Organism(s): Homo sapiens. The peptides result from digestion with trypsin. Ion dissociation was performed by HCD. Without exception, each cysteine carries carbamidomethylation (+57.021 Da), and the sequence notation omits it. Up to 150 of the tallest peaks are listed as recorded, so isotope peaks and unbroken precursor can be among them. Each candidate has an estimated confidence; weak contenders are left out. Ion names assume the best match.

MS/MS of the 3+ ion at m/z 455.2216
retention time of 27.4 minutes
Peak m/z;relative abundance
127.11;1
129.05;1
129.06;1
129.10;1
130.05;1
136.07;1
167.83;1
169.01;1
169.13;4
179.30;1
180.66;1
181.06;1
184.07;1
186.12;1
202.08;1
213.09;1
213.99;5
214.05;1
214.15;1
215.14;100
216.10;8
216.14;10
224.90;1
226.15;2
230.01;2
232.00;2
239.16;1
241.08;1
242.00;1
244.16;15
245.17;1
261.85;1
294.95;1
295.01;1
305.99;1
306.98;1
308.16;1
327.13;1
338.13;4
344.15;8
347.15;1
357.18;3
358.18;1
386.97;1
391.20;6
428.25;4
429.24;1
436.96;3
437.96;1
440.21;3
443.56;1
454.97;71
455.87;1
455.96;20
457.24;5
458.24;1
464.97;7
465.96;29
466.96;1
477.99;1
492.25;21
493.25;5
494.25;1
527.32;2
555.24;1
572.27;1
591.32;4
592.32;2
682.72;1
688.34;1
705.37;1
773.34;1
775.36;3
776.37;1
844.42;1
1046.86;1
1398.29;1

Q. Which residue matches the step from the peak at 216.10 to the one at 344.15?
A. A difference of 128.05 is observed; it matches glutamine (Q), residue mass 128.06.

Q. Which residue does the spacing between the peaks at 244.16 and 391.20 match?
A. The peaks are 147.04 apart, matching methionine (M) with oxidation with residue mass 147.04.

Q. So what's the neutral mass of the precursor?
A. Subtract 1.00728 from the m/z and multiply the result by 3: 1362.643 Da.

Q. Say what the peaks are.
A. y1-H2O (129.10), b2 (216.10), y2-H2O (226.15), y2 (244.16), y2 13C (245.17), b3-NH3 (327.13), b3 (344.15), int. QLD (357.18), int. QLD 13C (358.18), y3 (391.20), y4-CH4SO (428.25), a4 (429.24), b4-NH3 (440.21), b4 (457.24), b4 13C (458.24), y4 (492.25), y4 13C (493.25), y5-CH4SO (527.32), b5-NH3 (555.24), b5 (572.27), y5 (591.32), y5 13C (592.32), y6-NH3 (688.34), b7 (773.34), y7-NH3 (775.36)

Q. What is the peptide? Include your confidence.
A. SQQLDSNVTM(ox)PK (high)

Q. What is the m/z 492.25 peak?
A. m/z 492.25, ion y4, the last 4 residues (TMPK), charge 1+.

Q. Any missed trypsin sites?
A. None were missed.

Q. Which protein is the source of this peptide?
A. Gem-associated protein 2 (GEMIN2, O14893), residues 126 to 137.